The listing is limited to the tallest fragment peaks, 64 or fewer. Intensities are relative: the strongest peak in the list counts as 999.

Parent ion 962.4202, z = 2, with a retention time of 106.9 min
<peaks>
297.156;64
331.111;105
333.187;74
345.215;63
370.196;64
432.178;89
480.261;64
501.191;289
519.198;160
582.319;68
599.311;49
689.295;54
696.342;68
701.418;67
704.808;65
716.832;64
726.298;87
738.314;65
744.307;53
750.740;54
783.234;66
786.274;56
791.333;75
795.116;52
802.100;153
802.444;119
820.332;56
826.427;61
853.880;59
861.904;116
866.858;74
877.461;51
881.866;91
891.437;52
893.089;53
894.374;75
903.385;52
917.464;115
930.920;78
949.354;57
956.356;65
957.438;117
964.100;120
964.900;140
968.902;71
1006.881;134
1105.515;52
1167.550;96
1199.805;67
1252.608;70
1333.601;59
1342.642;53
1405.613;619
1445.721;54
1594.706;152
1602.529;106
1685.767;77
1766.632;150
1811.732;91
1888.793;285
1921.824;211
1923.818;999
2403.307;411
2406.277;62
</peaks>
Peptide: NSETSPGM(ox)FNFDTFWK
Confidence in the match: highly likely, 90%
Elemental formula: C87H118N20O28S | Calculated monoisotopic mass: 1922.8145 Da | Precursor mass error: +5.9 ppm | Cleavages seen: 6 of 15 | Source protein: Dermokine (DMKN, Q6E0U4) | Position in protein: 347-362 | Organism: Homo sapiens | Precursor neutral mass: 1922.826 Da | Order not fixed by the main ion series: N1-T4, P6-F9, N10-F11, D12-T13, W15-K16
Peak labels: y2 333.19 | y3 480.26 | y5 696.34 | y7 957.44 | y11 1405.61 | b4 432.18 | b5 519.20 | y12-NH3++ 738.31 | b5-H2O 501.19 | b9-H2O 949.35 | p 1923.82

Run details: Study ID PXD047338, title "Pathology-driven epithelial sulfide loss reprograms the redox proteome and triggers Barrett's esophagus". The sample comes from Homo sapiens. The sample: material: esophageal biopsy. Proteins were subjected to digestion with trypsin. Recorded on timsTOF Pro 2.